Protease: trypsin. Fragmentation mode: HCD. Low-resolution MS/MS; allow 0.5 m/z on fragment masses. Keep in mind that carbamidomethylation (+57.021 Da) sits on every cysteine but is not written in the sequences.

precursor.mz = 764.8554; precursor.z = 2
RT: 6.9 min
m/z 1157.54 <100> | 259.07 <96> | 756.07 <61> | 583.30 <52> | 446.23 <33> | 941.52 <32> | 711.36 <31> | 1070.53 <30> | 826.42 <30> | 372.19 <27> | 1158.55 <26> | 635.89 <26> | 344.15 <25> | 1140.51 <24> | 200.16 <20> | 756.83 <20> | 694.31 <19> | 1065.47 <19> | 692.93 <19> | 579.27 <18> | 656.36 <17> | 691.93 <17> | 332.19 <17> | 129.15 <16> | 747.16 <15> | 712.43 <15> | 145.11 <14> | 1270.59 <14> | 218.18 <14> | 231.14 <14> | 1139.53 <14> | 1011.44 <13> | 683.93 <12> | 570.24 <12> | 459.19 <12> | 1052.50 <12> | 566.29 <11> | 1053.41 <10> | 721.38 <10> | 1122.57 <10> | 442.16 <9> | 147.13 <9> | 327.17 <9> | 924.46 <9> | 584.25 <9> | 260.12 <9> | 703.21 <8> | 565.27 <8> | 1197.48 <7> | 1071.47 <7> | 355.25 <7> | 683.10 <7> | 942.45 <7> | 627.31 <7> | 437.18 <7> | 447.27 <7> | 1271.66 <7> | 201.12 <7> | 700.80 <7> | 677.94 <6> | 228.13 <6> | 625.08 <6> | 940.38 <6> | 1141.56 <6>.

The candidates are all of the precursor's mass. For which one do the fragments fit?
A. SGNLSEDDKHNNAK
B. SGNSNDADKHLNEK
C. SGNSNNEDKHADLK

A, that is, SGNLSEDDKHNNAK.

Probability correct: 99%
Annotated peaks: y10 at 1157.54; b3 at 259.07; prec-18(2+) at 756.07; y5 at 583.30; y4 at 446.23; y8 at 941.52; y6 at 711.36; y9 at 1070.53; y7 at 826.42; b4 at 372.19; y10 iso1 at 1158.55; y11(2+) at 635.89; a4 at 344.15; y10-17 at 1140.51; y2-18 at 200.16; y6-17 at 694.31; b10-18 at 1065.47; y12(2+) at 692.93; y10(2+) at 579.27; b12(2+) at 656.36; b13(2+) at 691.93; y3 at 332.19; y1-18 at 129.15; y6 iso1 at 712.43; b2 at 145.11; y11 at 1270.59; y2 at 218.18; a3 at 231.14; y10-18 at 1139.53; b6-18 at 570.24; b5 at 459.19; y9-18 at 1052.50; y5-17 at 566.29; y9-18 iso1 at 1053.41; y13(2+) at 721.38; b5-17 at 442.16; y1 at 147.13; y8-17 at 924.46; y5 iso1 at 584.25; b7 at 703.21; y5-18 at 565.27; b11 at 1197.48; y9 iso1 at 1071.47; b4-17 at 355.25; y8 iso1 at 942.45; y4 iso1 at 447.27; y11 iso1 at 1271.66; y10-17 iso1 at 1141.56